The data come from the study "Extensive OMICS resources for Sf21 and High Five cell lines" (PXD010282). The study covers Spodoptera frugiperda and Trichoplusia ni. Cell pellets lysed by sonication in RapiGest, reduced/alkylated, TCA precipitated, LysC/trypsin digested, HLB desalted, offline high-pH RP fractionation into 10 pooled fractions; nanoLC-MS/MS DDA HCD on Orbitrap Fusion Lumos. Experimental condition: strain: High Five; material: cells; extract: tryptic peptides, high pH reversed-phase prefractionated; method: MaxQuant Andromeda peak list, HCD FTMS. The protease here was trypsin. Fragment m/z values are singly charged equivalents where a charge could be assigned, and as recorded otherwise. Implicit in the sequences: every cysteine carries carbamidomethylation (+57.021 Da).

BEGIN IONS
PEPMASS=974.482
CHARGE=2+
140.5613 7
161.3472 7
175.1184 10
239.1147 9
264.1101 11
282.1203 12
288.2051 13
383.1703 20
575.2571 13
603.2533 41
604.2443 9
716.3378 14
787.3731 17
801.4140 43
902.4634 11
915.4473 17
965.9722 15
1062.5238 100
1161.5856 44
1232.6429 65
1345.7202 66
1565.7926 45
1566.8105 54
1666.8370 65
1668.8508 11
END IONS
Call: SGHTGYLAVFNPSAEELR
Probability correct: 99%
Mods: none; Calculated monoisotopic mass: 1946.9486 Da; Backbone bonds with an ion: 11 of 17; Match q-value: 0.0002; Protein match: alpha-glucosidase (LOC113492491, A0A7E5VBV1); Species: Trichoplusia ni; Observed mass: 1946.949 Da
Labelled peaks:
ion	m/z
y1	175.1184
int HT	239.1147
b3-H2O	264.1101
b3	282.1203
y2	288.2051
b4	383.1703
a6	575.2571
b6	603.2533
b7	716.3378
b8	787.3731
y7	801.4140
y16 2+	902.4634
y8	915.4473
precursor-NH3 2+	965.9722
y9	1062.5238
y10	1161.5856
y11	1232.6429
y12	1345.7202
y14	1565.7926
y15	1666.8370